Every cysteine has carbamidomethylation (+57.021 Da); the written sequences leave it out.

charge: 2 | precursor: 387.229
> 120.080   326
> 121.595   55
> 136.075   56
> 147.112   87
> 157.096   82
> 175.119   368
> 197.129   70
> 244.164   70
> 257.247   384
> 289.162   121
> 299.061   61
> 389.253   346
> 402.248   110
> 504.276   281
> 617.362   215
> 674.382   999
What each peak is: 175.119 (y1 +R) | 389.253 (y3 +TL) | 504.276 (y4 +D) | 617.362 (y5 +L) | 674.382 (y6 +G) | 157.096 (b2 +VG)
First choice: VGLDTLR (prob. 0.99)
Observed mass: 772.443 Da

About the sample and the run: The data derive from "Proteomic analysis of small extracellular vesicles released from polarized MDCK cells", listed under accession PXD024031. The sample was obtained from Canis lupus familiaris. Recorded for this sample: strain: MDCK; material: small extracellular vesicles (100,000 g pellet) from conditioned medium; medium: culture medium without fetal bovine serum. Digestion of the proteins employed trypsin. Instrument for these spectra: Q Exactive.